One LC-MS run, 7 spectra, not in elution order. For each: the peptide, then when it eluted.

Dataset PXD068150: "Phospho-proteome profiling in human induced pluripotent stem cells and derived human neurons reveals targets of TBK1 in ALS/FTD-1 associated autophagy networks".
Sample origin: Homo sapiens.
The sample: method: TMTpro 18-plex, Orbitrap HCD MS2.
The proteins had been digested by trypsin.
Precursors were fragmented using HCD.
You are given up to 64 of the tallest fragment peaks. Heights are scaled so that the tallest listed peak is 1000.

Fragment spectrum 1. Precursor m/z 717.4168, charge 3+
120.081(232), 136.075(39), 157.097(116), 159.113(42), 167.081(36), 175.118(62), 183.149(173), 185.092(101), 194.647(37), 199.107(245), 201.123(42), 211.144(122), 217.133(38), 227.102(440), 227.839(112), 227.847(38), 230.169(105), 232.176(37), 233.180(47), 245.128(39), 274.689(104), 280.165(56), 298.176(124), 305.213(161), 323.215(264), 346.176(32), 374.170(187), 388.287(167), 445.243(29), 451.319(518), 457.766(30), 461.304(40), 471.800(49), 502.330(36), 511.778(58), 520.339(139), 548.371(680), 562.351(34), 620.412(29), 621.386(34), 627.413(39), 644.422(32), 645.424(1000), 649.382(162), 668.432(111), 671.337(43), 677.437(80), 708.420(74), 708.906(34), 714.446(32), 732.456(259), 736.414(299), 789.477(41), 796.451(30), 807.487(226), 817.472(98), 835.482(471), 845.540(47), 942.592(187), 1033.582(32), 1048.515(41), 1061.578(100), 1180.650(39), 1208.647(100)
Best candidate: SK(tmtpro)ESVPEFPLSPPK(tmtpro) [0.99]
Explained peaks: 451.319 = y1 | 548.371 = y2 | 274.689 = y2++ | 645.424 = y3 | 323.215 = y3++ | 732.456 = y4 | 845.540 = y5 | 942.592 = y6 | 471.800 = y6++ | 520.339 = b2 | 649.382 = b3 | 736.414 = b4 | 835.482 = b5 | 1061.578 = b7 | 1208.647 = b8 | 627.413 = y3-H2O | 714.446 = y4-H2O | 502.330 = b2-H2O | 817.472 = b5-H2O | 457.766 = b6-H2O++ | 621.386 = a3 | 708.420 = a4 | 807.487 = a5 | 1033.582 = a7 | 1180.650 = a8 | 157.097 = int SP-CO | 167.081 = int SP-H2O | 183.149 = int PL-CO | 185.092 = int SP | 199.107 = int PE-CO | 201.123 = int LS | 211.144 = int PL | 217.133 = int FP-CO | 227.102 = int PE | 245.128 = int FP | 280.165 = int PLS-H2O | 298.176 = int PLS | 374.170 = int PEF | 445.243 = int FPLS | 562.351 = int K(tmtpro)E | 671.337 = int PEFPLS | 120.081 = Imm-F | 305.213 = intact tag
tR = 143.5 min

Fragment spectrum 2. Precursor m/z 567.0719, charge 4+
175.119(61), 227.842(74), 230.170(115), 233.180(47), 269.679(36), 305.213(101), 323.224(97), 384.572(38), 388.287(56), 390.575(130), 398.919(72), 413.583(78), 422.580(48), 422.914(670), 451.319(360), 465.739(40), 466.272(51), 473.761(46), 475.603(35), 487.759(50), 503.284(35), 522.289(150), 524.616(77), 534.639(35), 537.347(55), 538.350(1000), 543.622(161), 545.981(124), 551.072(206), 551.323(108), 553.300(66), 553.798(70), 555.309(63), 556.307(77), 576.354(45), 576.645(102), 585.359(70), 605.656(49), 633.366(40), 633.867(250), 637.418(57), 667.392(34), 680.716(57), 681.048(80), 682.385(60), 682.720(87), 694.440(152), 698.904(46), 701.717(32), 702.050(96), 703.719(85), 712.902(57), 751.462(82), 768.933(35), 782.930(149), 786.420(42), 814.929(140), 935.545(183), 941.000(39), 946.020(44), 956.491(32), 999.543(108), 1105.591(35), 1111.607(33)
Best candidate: (tmtpro)-RK(tmtpro)EEN(deam)GTM(ox)GVSK(tmtpro) [0.99]
Explained peaks: 451.319 = y1 | 538.350 = y2 | 269.679 = y2++ | 637.418 = y3 | 694.440 = y4 | 999.543 = y7 | 576.354 = b4++ | 384.572 = b4+++ | 633.867 = b5++ | 422.914 = b5+++ | 712.902 = b7++ | 475.603 = b7+++ | 786.420 = b8++ | 524.616 = b8+++ | 814.929 = b9++ | 543.622 = b9+++ | 576.645 = b10+++ | 605.656 = b11+++ | 935.545 = y7-CH4SO | 551.072 = prec-CH4SO++++ | 305.213 = intact tag | 551.323 = prec-CH4SO++++ 13C
tR = 86.1 min

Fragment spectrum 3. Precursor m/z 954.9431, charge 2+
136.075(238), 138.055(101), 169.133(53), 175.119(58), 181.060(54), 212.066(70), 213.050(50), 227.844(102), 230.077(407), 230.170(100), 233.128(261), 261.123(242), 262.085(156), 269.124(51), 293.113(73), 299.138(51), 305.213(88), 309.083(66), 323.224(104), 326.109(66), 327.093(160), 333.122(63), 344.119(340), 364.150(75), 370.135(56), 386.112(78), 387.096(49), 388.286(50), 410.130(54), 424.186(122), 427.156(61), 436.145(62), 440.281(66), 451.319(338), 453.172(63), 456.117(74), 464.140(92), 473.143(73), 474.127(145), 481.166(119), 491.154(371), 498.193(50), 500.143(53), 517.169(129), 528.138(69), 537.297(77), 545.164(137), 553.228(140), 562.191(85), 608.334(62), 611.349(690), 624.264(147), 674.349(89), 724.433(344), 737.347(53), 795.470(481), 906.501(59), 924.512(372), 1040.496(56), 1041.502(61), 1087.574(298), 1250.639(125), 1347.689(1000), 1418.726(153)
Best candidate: DNNM(ox)APYYEALC(cam)K(tmtpro) [0.99]
Explained peaks: 451.319 = y1 | 611.349 = y2 | 724.433 = y3 | 795.470 = y4 | 924.512 = y5 | 1087.574 = y6 | 1250.639 = y7 | 1347.689 = y8 | 674.349 = y8++ | 1418.726 = y9 | 230.077 = b2 | 344.119 = b3 | 491.154 = b4 | 562.191 = b5 | 906.501 = y5-H2O | 212.066 = b2-H2O | 213.050 = b2-NH3 | 326.109 = b3-H2O | 327.093 = b3-NH3 | 427.156 = b4-CH4SO | 473.143 = b4-H2O | 474.127 = b4-NH3 | 498.193 = b5-CH4SO | 545.164 = b5-NH3 | 233.128 = int PY-CO | 261.123 = int PY | 262.085 = int NM(ox) | 293.113 = int YE | 333.122 = int NM(ox)A | 364.150 = int YEA | 424.186 = int PYY | 553.228 = int PYYE | 624.264 = int PYYEA | 737.347 = int PYYEAL | 136.075 = Imm-Y | 305.213 = intact tag
tR = 144.9 min

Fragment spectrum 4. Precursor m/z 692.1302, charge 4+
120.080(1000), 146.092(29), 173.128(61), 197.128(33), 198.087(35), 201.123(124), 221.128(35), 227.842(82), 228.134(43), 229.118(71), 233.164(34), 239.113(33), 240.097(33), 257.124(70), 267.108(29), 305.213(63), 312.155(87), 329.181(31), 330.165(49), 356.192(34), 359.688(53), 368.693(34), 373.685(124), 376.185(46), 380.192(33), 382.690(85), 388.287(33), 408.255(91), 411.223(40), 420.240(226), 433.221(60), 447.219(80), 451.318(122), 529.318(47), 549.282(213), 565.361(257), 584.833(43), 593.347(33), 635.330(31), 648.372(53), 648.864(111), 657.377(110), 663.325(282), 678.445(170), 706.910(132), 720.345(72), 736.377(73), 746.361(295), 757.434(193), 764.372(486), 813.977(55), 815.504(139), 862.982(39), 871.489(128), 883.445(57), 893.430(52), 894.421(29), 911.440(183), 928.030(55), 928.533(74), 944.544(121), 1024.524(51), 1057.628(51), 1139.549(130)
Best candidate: (tmtpro)-N(deam)ENTFLDLTVQQIEHLNK(tmtpro) [0.99]
Explained peaks: 451.318 = y1 | 565.361 = y2 | 678.445 = y3 | 815.504 = y4 | 408.255 = y4++ | 944.544 = y5 | 1057.628 = y6 | 529.318 = y6++ | 593.347 = y7++ | 657.377 = y8++ | 706.910 = y9++ | 757.434 = y10++ | 813.977 = y11++ | 871.489 = y12++ | 928.030 = y13++ | 420.240 = b1 | 549.282 = b2 | 663.325 = b3 | 764.372 = b4 | 911.440 = b5 | 1024.524 = b6 | 1139.549 = b7 | 584.833 = y7-NH3++ | 648.372 = y8-H2O++ | 648.864 = y8-NH3++ | 862.982 = y12-NH3++ | 746.361 = b4-H2O | 893.430 = b5-H2O | 894.421 = b5-NH3 | 635.330 = a3 | 736.377 = a4 | 883.445 = a5 | 173.128 = int TV-CO | 201.123 = int TV | 228.134 = int VQ | 229.118 = int LD | 239.113 = int EH-CO | 257.124 = int QQ | 267.108 = int EH | 312.155 = int DLT-H2O | 329.181 = int TVQ | 330.165 = int DLT | 356.192 = int VQQ | 376.185 = int FLD | 380.192 = int IEH | 120.080 = Imm-F | 305.213 = intact tag | 928.533 = y13++ 13C
tR = 211.6 min

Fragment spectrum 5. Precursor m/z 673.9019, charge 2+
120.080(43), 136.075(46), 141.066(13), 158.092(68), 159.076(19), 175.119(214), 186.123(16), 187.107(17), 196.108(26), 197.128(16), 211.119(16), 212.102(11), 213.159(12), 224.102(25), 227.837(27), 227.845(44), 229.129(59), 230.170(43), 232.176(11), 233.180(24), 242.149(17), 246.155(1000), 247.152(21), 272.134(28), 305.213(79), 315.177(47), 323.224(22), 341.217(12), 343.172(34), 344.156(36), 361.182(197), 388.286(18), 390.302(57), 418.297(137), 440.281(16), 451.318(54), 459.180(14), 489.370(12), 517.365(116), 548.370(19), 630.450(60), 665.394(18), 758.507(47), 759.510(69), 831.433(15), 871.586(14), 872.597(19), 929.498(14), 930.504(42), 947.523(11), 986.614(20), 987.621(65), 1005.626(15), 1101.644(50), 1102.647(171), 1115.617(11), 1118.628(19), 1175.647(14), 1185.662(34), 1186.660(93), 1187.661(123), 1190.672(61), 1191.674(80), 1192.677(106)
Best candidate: (tmtpro)-IVLQIDN(deam)AR [0.99]
Explained peaks: 175.119 = y1 | 246.155 = y2 | 361.182 = y3 | 929.498 = y8 | 418.297 = b1 | 517.365 = b2 | 630.450 = b3 | 758.507 = b4 | 871.586 = b5 | 986.614 = b6 | 1101.644 = b7 | 158.092 = y1-NH3 | 229.129 = y2-NH3 | 343.172 = y3-H2O | 344.156 = y3-NH3 | 459.180 = y4-NH3 | 390.302 = a1 | 489.370 = a2 | 213.159 = int VL | 242.149 = int LQ | 341.217 = int VLQ | 305.213 = intact tag
tR = 152.8 min

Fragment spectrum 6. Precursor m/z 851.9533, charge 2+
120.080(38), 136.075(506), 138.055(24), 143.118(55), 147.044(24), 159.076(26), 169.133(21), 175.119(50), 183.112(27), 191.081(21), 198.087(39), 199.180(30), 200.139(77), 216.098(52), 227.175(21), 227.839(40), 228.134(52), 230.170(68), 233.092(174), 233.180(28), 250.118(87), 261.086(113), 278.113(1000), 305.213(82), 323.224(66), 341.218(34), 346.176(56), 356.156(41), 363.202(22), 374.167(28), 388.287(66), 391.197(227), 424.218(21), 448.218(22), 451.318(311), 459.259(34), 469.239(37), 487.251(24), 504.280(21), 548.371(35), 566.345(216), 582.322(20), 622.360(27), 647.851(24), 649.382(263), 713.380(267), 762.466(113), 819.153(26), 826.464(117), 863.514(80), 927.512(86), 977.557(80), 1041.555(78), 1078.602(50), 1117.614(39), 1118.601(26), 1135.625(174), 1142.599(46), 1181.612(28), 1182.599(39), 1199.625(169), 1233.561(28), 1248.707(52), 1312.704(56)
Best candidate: YNILGTNTIM(ox)DK(tmtpro) [0.99]
Explained peaks: 451.318 = y1 | 566.345 = y2 | 713.380 = y3 | 826.464 = y4 | 927.512 = y5 | 1041.555 = y6 | 1142.599 = y7 | 1199.625 = y8 | 1312.704 = y9 | 278.113 = b2 | 391.197 = b3 | 504.280 = b4 | 649.382 = y3-CH4SO | 762.466 = y4-CH4SO | 863.514 = y5-CH4SO | 977.557 = y6-CH4SO | 1078.602 = y7-CH4SO | 1135.625 = y8-CH4SO | 1181.612 = y8-H2O | 1182.599 = y8-NH3 | 1248.707 = y9-CH4SO | 647.851 = y9-H2O++ | 261.086 = b2-NH3 | 374.167 = b3-NH3 | 487.251 = b4-NH3 | 250.118 = a2 | 363.202 = a3 | 159.076 = int GT | 198.087 = int TN-H2O | 199.180 = int IL-CO | 200.139 = int NI-CO | 216.098 = int TN | 227.175 = int IL | 228.134 = int NI | 341.218 = int NIL | 136.075 = Imm-Y | 305.213 = intact tag
tR = 140.7 min

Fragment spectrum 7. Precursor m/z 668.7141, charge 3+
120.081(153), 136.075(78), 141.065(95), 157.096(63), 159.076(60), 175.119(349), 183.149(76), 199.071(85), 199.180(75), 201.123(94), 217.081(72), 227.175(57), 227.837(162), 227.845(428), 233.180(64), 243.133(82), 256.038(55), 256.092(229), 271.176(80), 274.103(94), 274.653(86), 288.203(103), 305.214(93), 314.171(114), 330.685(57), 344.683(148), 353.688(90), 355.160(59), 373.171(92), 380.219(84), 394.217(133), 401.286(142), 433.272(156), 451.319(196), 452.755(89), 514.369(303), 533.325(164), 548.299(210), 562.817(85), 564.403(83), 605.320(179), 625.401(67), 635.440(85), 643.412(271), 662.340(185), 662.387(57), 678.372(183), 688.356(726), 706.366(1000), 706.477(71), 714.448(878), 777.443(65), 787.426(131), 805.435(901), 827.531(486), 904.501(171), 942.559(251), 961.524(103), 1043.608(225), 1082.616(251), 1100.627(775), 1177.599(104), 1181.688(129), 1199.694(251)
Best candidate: (tmtpro)-QN(deam)GTVVGTDIAELLLR [0.99]
Explained peaks: 175.119 = y1 | 288.203 = y2 | 401.286 = y3 | 514.369 = y4 | 643.412 = y5 | 714.448 = y6 | 827.531 = y7 | 942.559 = y8 | 1043.608 = y9 | 1100.627 = y10 | 1199.694 = y11 | 433.272 = b1 | 548.299 = b2 | 605.320 = b3 | 706.366 = b4 | 805.435 = b5 | 904.501 = b6 | 961.524 = b7 | 1177.599 = b9 | 271.176 = y2-NH3 | 625.401 = y5-H2O | 1082.616 = y10-H2O | 1181.688 = y11-H2O | 688.356 = b4-H2O | 787.426 = b5-H2O | 678.372 = a4 | 777.443 = a5 | 141.065 = int GT-H2O | 157.096 = int VG | 159.076 = int GT | 199.071 = int TD-H2O | 199.180 = int LL-CO | 201.123 = int TV | 217.081 = int TD | 227.175 = int LL | 243.133 = int EL | 256.092 = int N(deam)GT-H2O | 274.103 = int N(deam)GT | 314.171 = int IAE | 373.171 = int N(deam)GTV | 305.214 = intact tag
tR = 214.6 min